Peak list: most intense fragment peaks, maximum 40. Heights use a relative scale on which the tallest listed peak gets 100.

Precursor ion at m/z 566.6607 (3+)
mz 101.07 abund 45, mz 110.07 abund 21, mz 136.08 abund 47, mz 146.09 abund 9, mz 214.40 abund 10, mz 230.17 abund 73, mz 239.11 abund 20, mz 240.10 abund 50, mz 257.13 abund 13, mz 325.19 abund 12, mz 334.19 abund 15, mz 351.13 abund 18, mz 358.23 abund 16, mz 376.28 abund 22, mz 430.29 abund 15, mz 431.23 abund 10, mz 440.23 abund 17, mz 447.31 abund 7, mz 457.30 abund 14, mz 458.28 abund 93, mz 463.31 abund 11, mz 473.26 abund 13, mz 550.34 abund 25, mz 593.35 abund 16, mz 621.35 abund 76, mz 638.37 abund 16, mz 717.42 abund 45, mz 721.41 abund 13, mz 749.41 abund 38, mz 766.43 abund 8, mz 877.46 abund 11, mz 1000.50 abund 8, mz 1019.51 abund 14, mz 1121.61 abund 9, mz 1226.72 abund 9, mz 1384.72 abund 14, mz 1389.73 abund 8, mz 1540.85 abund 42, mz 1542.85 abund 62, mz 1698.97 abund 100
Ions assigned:
m/z 376.28: y1 +K[TMT6plex]
m/z 447.31: y2 +A
m/z 358.23: b1 +[TMT6plex]-Q
m/z 473.26: b2 +D
m/z 430.29: y2-NH3
m/z 101.07: immonium Q
m/z 136.08: immonium Y
m/z 230.17: intact tag
Peptide call: [TMT6plex]-QDEYEK[TMT6plex]AK[TMT6plex]
Confidence in the match: high, 90%
Next best: none found
PTMs: a TMT 6/10/11-plex tag on the N-terminus, a TMT 6/10/11-plex tag on K6 and a TMT 6/10/11-plex tag on K8
Chemical formula: C67[13C]12H127N14[15N]3O23
Theoretical neutral mass: 1696.9604 Da
Protein's organism: Homo sapiens
Precursor neutral mass: 1696.960 Da

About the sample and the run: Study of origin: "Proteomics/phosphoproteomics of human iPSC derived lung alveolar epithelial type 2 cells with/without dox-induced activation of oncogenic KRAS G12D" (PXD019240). Species of origin: Homo sapiens. The sample: strain: iPSC line with NKX2-1 GFP and SFTPC tdTomato reporters; material: iPSC-derived alveolar epithelial type 2 cells; genotype: doxycycline-inducible KRAS G12D in AAVS1; extract: whole proteome; tmt mix: doxycycline vs vehicle. Proteins were proteolysed with trypsin. Instrument | Q Exactive HF-X. Peaks come from MaxQuant's processed lists, in which most multiply charged fragments are given as 1+.